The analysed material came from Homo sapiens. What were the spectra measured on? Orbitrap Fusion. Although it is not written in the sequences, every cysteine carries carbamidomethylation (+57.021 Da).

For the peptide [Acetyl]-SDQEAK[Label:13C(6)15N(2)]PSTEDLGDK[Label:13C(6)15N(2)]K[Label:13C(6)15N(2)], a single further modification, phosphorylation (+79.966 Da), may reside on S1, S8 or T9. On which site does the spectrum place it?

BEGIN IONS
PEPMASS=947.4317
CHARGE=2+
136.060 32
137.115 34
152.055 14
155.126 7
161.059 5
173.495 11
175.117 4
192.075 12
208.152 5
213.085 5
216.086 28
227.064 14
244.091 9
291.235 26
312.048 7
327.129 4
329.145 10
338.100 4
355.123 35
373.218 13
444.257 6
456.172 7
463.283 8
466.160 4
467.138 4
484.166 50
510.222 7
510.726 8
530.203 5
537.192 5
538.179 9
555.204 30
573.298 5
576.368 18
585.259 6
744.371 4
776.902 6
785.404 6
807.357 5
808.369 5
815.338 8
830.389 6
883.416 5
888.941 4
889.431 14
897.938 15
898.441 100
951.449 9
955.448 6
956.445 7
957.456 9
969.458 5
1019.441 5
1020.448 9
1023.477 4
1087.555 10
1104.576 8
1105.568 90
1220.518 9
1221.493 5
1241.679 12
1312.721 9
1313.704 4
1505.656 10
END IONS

A modification at S1 accounts for y10 at 1105.568, y11 at 1241.679 and y12 at 1312.721, whereas one at S8 does not. y10 at 1105.568, y11 at 1241.679 and y12 at 1312.721 will fit S1 but will not fit T9. Modified at S1: [Acetyl]-S[Phospho]DQEAK[Label:13C(6)15N(2)]PSTEDLGDK[Label:13C(6)15N(2)]K[Label:13C(6)15N(2)].

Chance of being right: 99%
Identified fragments:
137.115,y1-H2O
155.126,y1
208.152,internal AK[Label:13C(6)15N(2)]
227.064,b2-H3PO4
244.091,internal DQ
291.235,y2
329.145,internal QEA
355.123,b3-H3PO4
463.283,y4
484.166,b4-H3PO4
530.203,internal PSTED
555.204,b5-H3PO4
576.368,y5
776.902,y14-NH3 2+
785.404,y14 2+
898.441,prec-H3PO4 2+
1087.555,y10-H2O
1105.568,y10
1220.518,b11-H3PO4
1241.679,y11
1312.721,y12
1313.704,y12 isotope
1505.656,b14-H3PO4